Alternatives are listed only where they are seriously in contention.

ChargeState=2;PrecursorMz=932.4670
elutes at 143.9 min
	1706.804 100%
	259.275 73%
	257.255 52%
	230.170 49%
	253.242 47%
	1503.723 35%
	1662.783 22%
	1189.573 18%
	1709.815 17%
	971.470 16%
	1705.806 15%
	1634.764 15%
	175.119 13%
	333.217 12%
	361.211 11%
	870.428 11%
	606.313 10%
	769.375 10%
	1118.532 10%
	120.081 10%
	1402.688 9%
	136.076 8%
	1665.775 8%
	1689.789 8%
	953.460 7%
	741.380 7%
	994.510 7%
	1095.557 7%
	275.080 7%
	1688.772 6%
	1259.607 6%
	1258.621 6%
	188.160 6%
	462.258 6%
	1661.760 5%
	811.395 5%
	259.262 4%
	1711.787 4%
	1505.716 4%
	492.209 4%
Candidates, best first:
1) (tmt)-MTGSYTTFAIC(cam)GGIR 0.99
PTMs: a TMT 6/10/11-plex tag on the N-terminus and carbamidomethylation on C11; Elemental formula: C78[13C]4H131N20[15N]O24S2; Calculated monoisotopic mass: 1862.9222 Da; Cleavages seen: 9 of 14; Protein: 40S ribosomal protein S21 (MGAL_10B049522, A0A8B6CK63); Taxon: Mytilus galloprovincialis; Observed mass: 1862.919 Da; Residues the ladder does not order: G3-S4, I10-I14
Identified fragments: 175.119 (y1) | 994.510 (y9) | 1095.557 (y10) | 1258.621 (y11) | 1402.688 (y13) | 1503.723 (y14) | 361.211 (b1) | 462.258 (b2) | 606.313 (b4) | 769.375 (b5) | 870.428 (b6) | 971.470 (b7) | 1118.532 (b8) | 1189.573 (b9) | 953.460 (b7-18) | 333.217 (a1) | 741.380 (a5) | 275.080 (int C(cam)GG) | 120.081 (F immonium) | 136.076 (Y immonium) | 230.170 (whole tag)

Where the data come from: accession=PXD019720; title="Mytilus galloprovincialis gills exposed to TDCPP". Species sampled: Mytilus galloprovincialis. Recorded for this sample: run type: fraction series; material: gills; mixed conditions: control, solvent control (acetone) and TDCPP 10 µg/L at 7 and 28 days; extract: high pH reversed-phase peptide fraction; fraction: fraction 7. The protein sample was treated with trypsin for digestion. Measurements were performed with LTQ Orbitrap Elite as the instrument.